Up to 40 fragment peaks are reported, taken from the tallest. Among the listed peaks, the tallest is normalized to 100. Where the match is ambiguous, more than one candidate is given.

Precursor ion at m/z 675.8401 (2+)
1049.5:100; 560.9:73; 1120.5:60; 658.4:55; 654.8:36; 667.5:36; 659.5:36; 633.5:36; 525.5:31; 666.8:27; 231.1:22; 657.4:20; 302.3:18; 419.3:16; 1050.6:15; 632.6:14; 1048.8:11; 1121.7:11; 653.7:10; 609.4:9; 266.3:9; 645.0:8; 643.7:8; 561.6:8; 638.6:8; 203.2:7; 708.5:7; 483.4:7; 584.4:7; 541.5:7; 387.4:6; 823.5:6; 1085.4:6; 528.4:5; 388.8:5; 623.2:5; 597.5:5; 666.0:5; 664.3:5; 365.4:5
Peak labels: y2 +LK[Label:13C(6)] 266.3; y5 +DLD 609.4; y6 +V 708.5; y7 +D 823.5; y9 +PE 1049.5; y9^2 525.5; y10 +A 1120.5; y10^2 560.9; b2 +TE 231.1; b3 +A 302.3; b5 +PE 528.4; b10 1085.4; a2 203.2; parent-H2O^2 666.8; y9+i 1050.6; y10+i 1121.7
Proposed sequence: TEAPEDVDLDLK[Label:13C(6)] (prob. 0.99)
PTMs: a heavy SILAC label on K12
Elemental formula: C51[13C]6H93N13O24
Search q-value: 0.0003
Protein match: LIM domain and actin-binding protein 1 (Lima1, Q9ERG0)
Protein's organism: Mus musculus
Precursor neutral mass: 1349.666 Da

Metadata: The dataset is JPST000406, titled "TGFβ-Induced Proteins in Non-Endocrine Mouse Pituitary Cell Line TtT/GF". The material is from Mus musculus. The sample: strain: TtT/GF; material: cultured cells; silac mix: vehicle (light) and SB431542 TGFβ receptor I inhibitor (heavy); fraction: fraction 1. Proteolytic enzyme: trypsin. The instrument used was LTQ Orbitrap. Expect fragment mass errors of up to 0.5 m/z.